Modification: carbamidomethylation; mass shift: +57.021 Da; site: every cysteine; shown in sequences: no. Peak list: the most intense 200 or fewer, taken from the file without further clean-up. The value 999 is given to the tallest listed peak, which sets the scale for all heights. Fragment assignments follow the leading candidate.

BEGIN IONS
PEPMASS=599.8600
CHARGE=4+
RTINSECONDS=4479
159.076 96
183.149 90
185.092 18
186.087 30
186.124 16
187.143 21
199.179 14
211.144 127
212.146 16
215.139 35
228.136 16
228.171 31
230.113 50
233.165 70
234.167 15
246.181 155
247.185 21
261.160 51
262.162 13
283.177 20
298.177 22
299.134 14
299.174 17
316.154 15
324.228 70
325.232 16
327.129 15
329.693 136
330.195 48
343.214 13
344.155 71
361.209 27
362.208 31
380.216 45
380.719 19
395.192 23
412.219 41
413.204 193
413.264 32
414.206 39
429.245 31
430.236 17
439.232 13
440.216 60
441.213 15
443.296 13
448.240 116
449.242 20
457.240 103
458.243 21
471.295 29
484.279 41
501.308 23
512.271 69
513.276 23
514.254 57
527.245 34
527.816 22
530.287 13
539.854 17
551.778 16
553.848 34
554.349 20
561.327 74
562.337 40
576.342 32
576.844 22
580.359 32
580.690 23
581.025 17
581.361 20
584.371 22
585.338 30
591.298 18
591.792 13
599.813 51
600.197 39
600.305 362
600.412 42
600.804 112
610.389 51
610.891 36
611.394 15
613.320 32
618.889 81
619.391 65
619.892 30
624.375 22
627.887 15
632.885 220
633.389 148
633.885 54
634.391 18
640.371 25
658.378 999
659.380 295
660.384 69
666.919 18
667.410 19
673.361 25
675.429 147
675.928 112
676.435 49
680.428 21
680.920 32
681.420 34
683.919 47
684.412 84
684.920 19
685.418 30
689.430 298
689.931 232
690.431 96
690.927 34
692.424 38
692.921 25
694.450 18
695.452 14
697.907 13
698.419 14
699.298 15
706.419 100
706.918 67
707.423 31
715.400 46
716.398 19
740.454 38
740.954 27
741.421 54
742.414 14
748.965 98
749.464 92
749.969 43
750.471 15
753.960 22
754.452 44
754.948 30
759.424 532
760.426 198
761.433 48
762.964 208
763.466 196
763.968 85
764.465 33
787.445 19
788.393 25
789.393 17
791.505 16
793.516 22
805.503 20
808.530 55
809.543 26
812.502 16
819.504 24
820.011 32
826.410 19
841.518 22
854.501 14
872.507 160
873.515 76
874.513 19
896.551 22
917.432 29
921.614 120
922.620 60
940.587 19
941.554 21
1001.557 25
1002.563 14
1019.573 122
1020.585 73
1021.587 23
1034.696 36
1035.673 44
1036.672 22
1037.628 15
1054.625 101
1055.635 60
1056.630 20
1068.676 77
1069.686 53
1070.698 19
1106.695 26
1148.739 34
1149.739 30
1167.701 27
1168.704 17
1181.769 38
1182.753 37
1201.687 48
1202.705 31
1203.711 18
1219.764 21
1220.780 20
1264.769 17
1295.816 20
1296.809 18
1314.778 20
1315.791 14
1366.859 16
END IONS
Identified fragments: [(159.076, "b2"), (183.149, "internal-LP-CO"), (186.087, "internal-AN"), (187.143, "internal-IT-CO"), (211.144, "internal-LP"), (212.146, "internal-LP M+1"), (215.139, "internal-IT"), (228.136, "internal-NL"), (228.171, "y2-H2O"), (230.113, "b3"), (233.165, "internal-IF-CO"), (234.167, "internal-IF-CO M+1"), (246.181, "y2"), (247.185, "y2 M+1"), (261.160, "internal-IF"), (262.162, "internal-IF M+1"), (298.177, "internal-PLS"), (324.228, "internal-LPL"), (325.232, "internal-LPL M+1"), (327.129, "b4-NH3"), (329.693, "y6^2+"), (330.195, "y6^2+ M+1"), (344.155, "b4"), (361.209, "y3"), (362.208, "internal-FIT"), (380.216, "y7^2+"), (380.719, "y7^2+ M+1"), (413.204, "internal-PLSD"), (414.206, "internal-PLSD M+1"), (429.245, "a5"), (430.236, "y4-H2O"), (439.232, "b5-H2O"), (440.216, "b5-NH3"), (448.240, "y4"), (449.242, "y4 M+1"), (457.240, "b5"), (458.243, "b5 M+1"), (471.295, "internal-PLIF"), (512.271, "internal-PLSDV"), (513.276, "internal-PLSDV M+1"), (527.816, "b10^2+"), (561.327, "y5"), (576.342, "b11^2+"), (576.844, "b11^2+ M+1"), (580.359, "b16^3+"), (580.690, "b16^3+ M+1"), (581.025, "b16^3+ M+2"), (581.361, "b16^3+ M+3"), (585.338, "b6"), (624.375, "b12-NH3^2+"), (632.885, "b12^2+"), (633.389, "b12^2+ M+1"), (633.885, "b12^2+ M+2"), (634.391, "b12^2+ M+3"), (640.371, "y6-H2O"), (658.378, "y6"), (659.380, "y6 M+1"), (660.384, "y6 M+2"), (680.428, "b13-H2O^2+"), (680.920, "b13-NH3^2+"), (681.420, "b13-NH3^2+ M+1"), (684.412, "b7"), (685.418, "b7 M+1"), (689.430, "b13^2+"), (689.931, "b13^2+ M+1"), (690.431, "b13^2+ M+2"), (690.927, "b13^2+ M+3"), (741.421, "y7-H2O"), (753.960, "b14-H2O^2+"), (754.452, "b14-NH3^2+"), (754.948, "b14-NH3^2+ M+1"), (759.424, "y7"), (760.426, "y7 M+1"), (761.433, "y7 M+2"), (762.964, "b14^2+"), (763.466, "b14^2+ M+1"), (763.968, "b14^2+ M+2"), (764.465, "b14^2+ M+3"), (812.502, "b8"), (819.504, "b15^2+"), (820.011, "b15^2+ M+1"), (854.501, "y8-H2O"), (872.507, "y8"), (873.515, "y8 M+1"), (874.513, "y8 M+2"), (941.554, "b9"), (1001.557, "y9-H2O"), (1002.563, "y9-H2O M+1"), (1019.573, "y9"), (1020.585, "y9 M+1"), (1021.587, "y9 M+2"), (1054.625, "b10"), (1055.635, "b10 M+1"), (1056.630, "b10 M+2"), (1264.769, "b12")]
Possible identities:
#1 SAANLKVKELPLIFITPLSDVK	99%
Modifications: none
Chemical formula: C112H190N26O31
Precursor error: +0.8 ppm
Matched intensity: 65%
Backbone bonds with an ion: 19 of 21
From protein: Titin (Ttn, A2ASS6)
Location: 13618-13639
Species: Mus musculus
Neutral mass: 2395.411 Da
Stretches of unproven order: S1-A2, V21-K22

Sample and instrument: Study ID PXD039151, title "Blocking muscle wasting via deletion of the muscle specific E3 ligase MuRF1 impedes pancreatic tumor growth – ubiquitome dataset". Sample organism: Mus musculus. Recorded for this sample: material: tibialis anterior muscle (pooled); extract: diGly (K-ε-GG) ubiquitin remnant peptide enrichment. The peptides come from proteins digested with trypsin. Instrument: Orbitrap Fusion Lumos; fragmentation: HCD.